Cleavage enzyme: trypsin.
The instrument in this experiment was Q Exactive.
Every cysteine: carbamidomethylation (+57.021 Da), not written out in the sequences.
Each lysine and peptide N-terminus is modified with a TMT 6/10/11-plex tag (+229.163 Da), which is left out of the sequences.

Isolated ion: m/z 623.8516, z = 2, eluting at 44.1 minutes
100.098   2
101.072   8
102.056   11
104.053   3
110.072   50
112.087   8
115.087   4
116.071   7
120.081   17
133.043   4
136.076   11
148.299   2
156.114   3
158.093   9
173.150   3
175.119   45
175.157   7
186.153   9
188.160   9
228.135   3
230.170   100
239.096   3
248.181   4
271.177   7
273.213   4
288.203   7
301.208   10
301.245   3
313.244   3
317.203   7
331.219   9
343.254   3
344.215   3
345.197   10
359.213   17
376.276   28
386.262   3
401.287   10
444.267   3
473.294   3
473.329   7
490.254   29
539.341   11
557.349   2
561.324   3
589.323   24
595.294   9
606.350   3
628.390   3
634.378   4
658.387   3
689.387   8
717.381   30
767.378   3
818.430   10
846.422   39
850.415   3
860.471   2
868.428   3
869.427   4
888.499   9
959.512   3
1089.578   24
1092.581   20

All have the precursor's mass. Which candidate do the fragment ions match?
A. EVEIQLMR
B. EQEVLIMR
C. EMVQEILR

Answer: C
Match counts for b and y ions: 3 for A, 3 for B and 11 for C.

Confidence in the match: 99%
What each peak is:
101.072: immonium Q
102.056: immonium E
104.053: immonium M
112.087: immonium R-17
158.093: y1-17
175.119: y1
230.170: intact tag
271.177: y2-17
288.203: y2
331.219: a1
359.213: b1
401.287: y3
490.254: b2
561.324: a3
589.323: b3
658.387: y5
689.387: a4
717.381: b4
818.430: a5
846.422: b5
888.499: y7
959.512: b6